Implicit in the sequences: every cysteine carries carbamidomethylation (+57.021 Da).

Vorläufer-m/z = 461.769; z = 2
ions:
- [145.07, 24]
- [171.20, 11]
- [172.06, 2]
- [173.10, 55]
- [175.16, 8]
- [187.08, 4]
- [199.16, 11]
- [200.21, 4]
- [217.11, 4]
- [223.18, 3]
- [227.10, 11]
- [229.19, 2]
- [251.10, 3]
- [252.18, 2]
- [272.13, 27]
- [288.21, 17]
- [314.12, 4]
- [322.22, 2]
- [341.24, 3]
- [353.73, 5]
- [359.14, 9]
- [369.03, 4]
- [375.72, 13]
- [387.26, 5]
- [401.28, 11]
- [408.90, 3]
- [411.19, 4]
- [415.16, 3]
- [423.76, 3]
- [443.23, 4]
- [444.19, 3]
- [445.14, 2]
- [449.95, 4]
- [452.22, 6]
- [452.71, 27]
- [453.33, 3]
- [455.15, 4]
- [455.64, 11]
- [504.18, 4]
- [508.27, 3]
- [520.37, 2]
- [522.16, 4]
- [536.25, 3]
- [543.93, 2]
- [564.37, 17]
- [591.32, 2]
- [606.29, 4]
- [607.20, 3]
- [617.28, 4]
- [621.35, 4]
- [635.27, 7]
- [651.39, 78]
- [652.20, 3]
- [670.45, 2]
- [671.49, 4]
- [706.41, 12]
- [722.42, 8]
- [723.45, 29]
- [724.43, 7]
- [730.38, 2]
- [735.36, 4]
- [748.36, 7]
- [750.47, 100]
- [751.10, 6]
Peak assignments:
mz,ion
750.47,y6
651.39,y5
173.10,b2
272.13,b3
452.71,precursor-H2O^2
145.07,a2
564.37,y4
288.21,y2
375.72,y6^2
401.28,y3
359.14,b4
175.16,y1
635.27,b6
748.36,b7
617.28,b6-H2O
504.18,b5-H2O
522.16,b5
652.20,y5 isotope
341.24,b4-H2O
730.38,b7-H2O
Best match: TAVSYLIR [0.99]
Modifications: none; Share of listed intensity explained: 66%; Bond coverage: 6 of 7; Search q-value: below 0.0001; Species: Prymnesium parvum

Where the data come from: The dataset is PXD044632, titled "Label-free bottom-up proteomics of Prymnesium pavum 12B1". The sample originates from Prymnesium parvum. Sample conditions: strain: 12B1; material: lyophilized cell pellet; extract: tryptic peptides (urea/SDS lysate). The sample was digested using trypsin. Acquisition: CID on Orbitrap Fusion. The fragment scans are low resolution (about ±0.5 m/z).